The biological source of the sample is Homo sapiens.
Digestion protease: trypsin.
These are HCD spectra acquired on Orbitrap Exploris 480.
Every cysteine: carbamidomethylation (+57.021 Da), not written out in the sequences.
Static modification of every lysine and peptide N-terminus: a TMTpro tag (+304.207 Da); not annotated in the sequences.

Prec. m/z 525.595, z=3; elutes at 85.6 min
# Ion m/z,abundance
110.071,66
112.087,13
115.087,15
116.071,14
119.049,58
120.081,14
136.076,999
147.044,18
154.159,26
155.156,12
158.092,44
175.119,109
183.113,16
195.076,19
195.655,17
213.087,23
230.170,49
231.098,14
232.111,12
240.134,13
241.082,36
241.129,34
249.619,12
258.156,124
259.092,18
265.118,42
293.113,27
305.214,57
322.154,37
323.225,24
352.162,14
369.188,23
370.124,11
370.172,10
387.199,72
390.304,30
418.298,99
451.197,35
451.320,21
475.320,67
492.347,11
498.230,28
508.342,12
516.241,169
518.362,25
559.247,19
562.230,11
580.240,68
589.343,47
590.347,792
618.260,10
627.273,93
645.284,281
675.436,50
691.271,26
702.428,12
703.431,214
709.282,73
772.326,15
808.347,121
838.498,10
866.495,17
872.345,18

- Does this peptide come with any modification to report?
  Modified: yes (oxidation on M9).

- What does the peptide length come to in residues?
  10 residues long.

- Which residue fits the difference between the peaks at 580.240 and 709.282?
  The observed gap, 129.042, agrees with the residue mass of glutamate (E), 129.043.

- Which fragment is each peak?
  {"immonium R-NH3": 112.087, "immonium Y": 136.076, "y1-NH3": 158.092, "y1": 175.119, "internal-EE-CO": 231.098, "internal-EE-H2O": 241.082, "y2-CH4SO": 258.156, "internal-EE": 259.092, "internal-YE-CO": 265.118, "internal-YE": 293.113, "cleaved tag": 305.214, "y2": 322.154, "y3-CH4SO": 387.199, "a1": 390.304, "b1": 418.298, "y3": 451.197, "b2": 475.320, "y4-CH4SO": 516.241, "y4-H2O": 562.230, "y4": 580.240, "b3": 590.347, "y5-CH4SO": 645.284, "a4": 675.436, "y5-H2O": 691.271, "b4": 703.431, "y5": 709.282, "y6-CH4SO": 808.347, "a5": 838.498, "b5": 866.495, "y6": 872.345}

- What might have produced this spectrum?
  #1 LGDLYEEEM(+15.99)R - near certain, 99%

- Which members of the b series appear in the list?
  b1, b2, b3, b4 and b5.